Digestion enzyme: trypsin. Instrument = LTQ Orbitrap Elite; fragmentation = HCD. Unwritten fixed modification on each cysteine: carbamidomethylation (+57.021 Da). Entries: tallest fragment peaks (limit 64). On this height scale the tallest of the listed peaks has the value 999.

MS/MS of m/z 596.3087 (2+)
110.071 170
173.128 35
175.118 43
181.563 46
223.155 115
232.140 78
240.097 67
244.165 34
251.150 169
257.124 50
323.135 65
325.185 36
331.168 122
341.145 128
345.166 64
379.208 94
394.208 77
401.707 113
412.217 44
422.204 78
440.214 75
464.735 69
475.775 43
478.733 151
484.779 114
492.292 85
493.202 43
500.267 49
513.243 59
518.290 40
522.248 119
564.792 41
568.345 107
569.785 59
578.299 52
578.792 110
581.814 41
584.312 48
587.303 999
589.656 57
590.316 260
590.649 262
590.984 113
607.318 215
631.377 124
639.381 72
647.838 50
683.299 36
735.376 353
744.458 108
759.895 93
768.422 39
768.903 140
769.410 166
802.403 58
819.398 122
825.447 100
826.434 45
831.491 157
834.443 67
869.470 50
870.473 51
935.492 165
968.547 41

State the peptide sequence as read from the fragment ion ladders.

The precursor at m/z 596.3087 with charge 2+ has a neutral mass of 1190.603 Da.

From the C-terminus, the y series, with water plus one proton (19.018) as its origin:
y1 175.118: +156.100 = R
y2 232.140: +57.022 = G
y3 379.208: +147.068 = F
y4 492.292: +113.084 = L/I
y5 607.318: +115.026 = D
y6 735.376: +128.058 = Q
y7 834.443: +99.067 = V
y8 935.492: +101.049 = T
From the last y ion to the intact peptide (MH+): 256.12 = a mass that would fit Q + Q

Putting the steps together: <gap 256.12>TVQDLFGR. This is not a full sequence. L = Leu or Ile.

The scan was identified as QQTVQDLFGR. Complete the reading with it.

256.12 Da is QQ, whose residues add up to 256.117.
Peptide mass: 1190.604 Da (calculated).

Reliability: almost certain, 99%
Ion assignments: y1 at 175.118, y2 at 232.140, y3 at 379.208, y4 at 492.292, y5 at 607.318, y6 at 735.376, y7 at 834.443, y8 at 935.492, b2 at 257.124, b2-NH3 at 240.097, b3-NH3 at 341.145, b4-NH3 at 440.214, b6-NH3 at 683.299, p-H2O++ at 587.303